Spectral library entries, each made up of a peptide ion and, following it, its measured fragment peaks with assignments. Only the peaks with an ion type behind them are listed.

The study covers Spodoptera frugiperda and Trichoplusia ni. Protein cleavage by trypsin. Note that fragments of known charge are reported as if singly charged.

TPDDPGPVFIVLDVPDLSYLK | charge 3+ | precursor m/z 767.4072
[120.08 242] [immonium F];
[129.10 25] [y1-H2O];
[147.11 74] [y1];
[185.17 51] [internal-IV-CO];
[213.09 36] [internal-PD];
[213.16 36] [internal-IV];
[261.16 52] [internal-FI];
[328.19 121] [internal-VLD];
[418.24 114] [y7++];
[510.29 72] [y4];
[576.27 42] [internal-PDLSY];
[583.24 59] [b6];
[611.36 46] [internal-PGPVFI];
[623.38 131] [y5];
[761.35 42] [b8-H2O];
[779.36 460] [b8];
[835.46 999] [y7];
[908.42 152] [b9-H2O];
[926.43 915] [b9];
[934.53 202] [y8];
[1021.52 50] [b10-H2O];
[1039.51 517] [b10];
[1049.56 307] [y9];
[1138.58 51] [b11];
[1162.62 234] [y10];
[1261.70 60] [y11]
Estimated probability: 98%

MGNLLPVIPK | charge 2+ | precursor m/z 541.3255
[129.10 136] [y1-H2O];
[147.11 113] [y1];
[189.07 139] [b2];
[197.13 179] [internal-PV];
[199.18 651] [internal-LL-CO];
[211.14 60] [internal-LP];
[226.15 95] [y2-H2O];
[227.18 160] [internal-LL];
[244.17 899] [y2];
[285.16 174] [internal-GNL];
[303.11 583] [b3];
[310.21 356] [internal-LPV];
[357.25 132] [y3];
[388.20 201] [a4];
[398.24 63] [internal-GNLL];
[416.20 147] [b4];
[423.30 175] [internal-LLPV];
[529.28 63] [b5];
[553.37 999] [y5];
[666.46 519] [y6];
[779.54 146] [y7];
[893.59 103] [y8];
[950.60 437] [y9]
Estimated probability: 99%